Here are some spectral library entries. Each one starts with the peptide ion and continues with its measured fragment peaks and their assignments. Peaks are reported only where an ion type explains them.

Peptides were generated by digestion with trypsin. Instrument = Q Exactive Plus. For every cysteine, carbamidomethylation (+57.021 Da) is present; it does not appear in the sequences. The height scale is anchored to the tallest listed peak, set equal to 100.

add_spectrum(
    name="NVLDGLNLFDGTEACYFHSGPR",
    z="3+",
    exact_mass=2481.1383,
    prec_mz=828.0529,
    mz_array=[186.123,214.118,228.134,286.139,329.190,416.226,553.281,700.349,822.343,863.416,935.913,1023.438,1078.471,1078.973,1094.482,1135.016,1223.531,1381.593,1496.626,1643.698,1644.693],
    intensity_array=[100,61,13,12,13,19,21,11,19,12,10,12,12,18,16,14,11,25,21,15,20],
    annotation=["a2","b2","internal LN","internal LDG","y3","y4","y5","y6","y14++","y7","y16++","y8","y19++","y19++ isotope","y9","y20++","y10","y12","y13","y14","y14 isotope"]
)
Probability correct: 99%

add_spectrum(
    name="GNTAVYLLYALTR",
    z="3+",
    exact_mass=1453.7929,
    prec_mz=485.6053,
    mz_array=[136.075,144.076,175.119,273.121,276.166,389.249,460.284,547.315,589.256,623.347,701.354,702.349,736.432],
    intensity_array=[93,9,8,9,16,26,68,10,9,100,10,15,31],
    annotation=["imm Y","a2","y1","b3","y2","y3","y4","y9-H2O++","b6-NH3","y5","b7-H2O","b7-NH3","y6"]
)
Probability correct: 99%

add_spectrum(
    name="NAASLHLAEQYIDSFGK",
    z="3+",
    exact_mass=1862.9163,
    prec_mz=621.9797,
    mz_array=[129.102,130.086,136.075,147.113,158.092,186.087,204.134,251.150,409.217,438.232,553.259,666.341,704.349,804.418,829.410,839.922,1157.553,1270.648],
    intensity_array=[39,12,49,18,100,43,19,12,12,36,64,67,39,12,37,37,21,18],
    annotation=["y1-H2O","y1-NH3","imm Y","y1","a2","b2","y2","internal LH","internal ASLH","y4","y5","y6","y12++","y14++","y7","y15++","y10","y11"]
)
Probability correct: 99%

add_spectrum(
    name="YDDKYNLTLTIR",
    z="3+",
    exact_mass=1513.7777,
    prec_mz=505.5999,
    mz_array=[136.076,175.119,187.144,215.139,251.102,271.178,279.098,288.203,389.250,502.334,561.337,603.383,676.362,685.282,716.466,782.294,799.325,830.505,993.571],
    intensity_array=[100,16,9,5,10,6,6,14,34,46,6,50,12,6,9,6,14,9,12],
    annotation=["imm Y","y1","internal LT-CO","internal LT","a2","y2-NH3","b2","y2","y3","y4","y9++","y5","y11++","b5","y6","b6-NH3","b6","y7","y8"]
)
Probability correct: 99%

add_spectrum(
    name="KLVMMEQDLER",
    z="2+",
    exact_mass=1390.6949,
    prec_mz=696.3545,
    mz_array=[101.071,101.108,175.119,242.185,323.242,341.254,357.178,417.246,472.291,603.336,660.326,687.347,687.839,789.370,920.422,1051.456,1150.523,1263.610],
    intensity_array=[5,7,30,25,6,9,5,21,11,8,18,7,18,24,45,71,100,35],
    annotation=["imm Q","a1","y1","b2","b3-H2O","b3","internal QDL","y3","b4","b5","y5","prec-H2O++","prec-NH3++","y6","y7","y8","y9","y10"]
)
Probability correct: 99%